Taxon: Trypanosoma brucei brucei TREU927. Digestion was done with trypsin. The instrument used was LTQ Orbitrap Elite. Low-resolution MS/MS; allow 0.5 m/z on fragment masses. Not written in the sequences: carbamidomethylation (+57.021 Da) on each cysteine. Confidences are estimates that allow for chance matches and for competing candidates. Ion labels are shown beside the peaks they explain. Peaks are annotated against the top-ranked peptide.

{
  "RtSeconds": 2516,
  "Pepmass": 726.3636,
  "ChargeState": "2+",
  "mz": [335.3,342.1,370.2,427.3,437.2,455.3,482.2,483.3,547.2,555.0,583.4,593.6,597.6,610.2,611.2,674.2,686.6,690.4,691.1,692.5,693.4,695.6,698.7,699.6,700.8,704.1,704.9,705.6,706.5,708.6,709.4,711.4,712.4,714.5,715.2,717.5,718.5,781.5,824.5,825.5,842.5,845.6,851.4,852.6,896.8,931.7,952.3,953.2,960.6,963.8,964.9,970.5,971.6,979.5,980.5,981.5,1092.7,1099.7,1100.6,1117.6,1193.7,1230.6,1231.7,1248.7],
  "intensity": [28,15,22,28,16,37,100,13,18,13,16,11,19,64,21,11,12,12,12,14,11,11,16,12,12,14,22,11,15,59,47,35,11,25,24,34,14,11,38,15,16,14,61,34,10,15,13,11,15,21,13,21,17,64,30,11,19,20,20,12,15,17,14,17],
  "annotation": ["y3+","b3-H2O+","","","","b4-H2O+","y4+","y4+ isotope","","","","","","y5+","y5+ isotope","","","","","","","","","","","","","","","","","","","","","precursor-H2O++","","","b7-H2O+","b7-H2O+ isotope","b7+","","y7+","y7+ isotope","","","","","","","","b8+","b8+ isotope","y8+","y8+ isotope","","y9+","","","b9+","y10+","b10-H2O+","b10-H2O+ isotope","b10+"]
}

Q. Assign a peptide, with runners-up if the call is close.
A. EETLQQLQFMGK [firm]

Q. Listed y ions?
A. y3, y4, y5, y7, y8, y9 and y10.

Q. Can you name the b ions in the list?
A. b7, b8, b9 and b10.

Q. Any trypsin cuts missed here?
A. It has none.